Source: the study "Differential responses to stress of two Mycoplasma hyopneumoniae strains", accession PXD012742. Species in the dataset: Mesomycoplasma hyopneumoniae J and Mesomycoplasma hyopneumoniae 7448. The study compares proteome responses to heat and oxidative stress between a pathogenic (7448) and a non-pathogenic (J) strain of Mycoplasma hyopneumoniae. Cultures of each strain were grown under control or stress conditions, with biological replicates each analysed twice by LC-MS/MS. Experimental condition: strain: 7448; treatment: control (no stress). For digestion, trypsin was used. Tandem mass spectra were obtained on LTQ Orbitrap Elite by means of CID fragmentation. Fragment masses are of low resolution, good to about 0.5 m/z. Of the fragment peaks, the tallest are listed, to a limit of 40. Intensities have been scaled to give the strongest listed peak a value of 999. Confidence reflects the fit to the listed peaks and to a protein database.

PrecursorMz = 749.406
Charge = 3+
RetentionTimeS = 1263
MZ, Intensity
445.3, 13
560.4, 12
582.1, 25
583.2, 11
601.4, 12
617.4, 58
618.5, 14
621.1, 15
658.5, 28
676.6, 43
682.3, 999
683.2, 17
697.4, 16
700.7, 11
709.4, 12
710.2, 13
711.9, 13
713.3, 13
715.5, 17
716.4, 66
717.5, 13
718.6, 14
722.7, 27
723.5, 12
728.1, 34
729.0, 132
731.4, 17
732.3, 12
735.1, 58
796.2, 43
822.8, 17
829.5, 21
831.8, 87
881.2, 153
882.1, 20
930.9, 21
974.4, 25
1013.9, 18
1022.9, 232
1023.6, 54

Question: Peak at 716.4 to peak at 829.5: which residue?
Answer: They sit 113.1 apart, and that matches leucine or isoleucine (L/I) (residue mass 113.1).

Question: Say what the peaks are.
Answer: [(617.4, "y6"), (716.4, "y7 +V"), (829.5, "y8 +I"), (658.5, "y12++"), (722.7, "y13++ +K"), (796.2, "y14++ +F"), (831.8, "y15++ +A"), (881.2, "y16++ +V"), (974.4, "y18++ +SV"), (1022.9, "y19++ +P"), (682.3, "y19+++"), (618.5, "y6 isotope"), (717.5, "y7 isotope")]

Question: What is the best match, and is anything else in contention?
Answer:
#1 TTPSVVAFKNNEEIVGDAAKR (prob. 99%)

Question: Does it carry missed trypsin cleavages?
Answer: n = 2; after K9 and K20.

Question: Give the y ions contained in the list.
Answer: y6, y7, y8, y12, y13, y14, y15, y16, y18 and y19.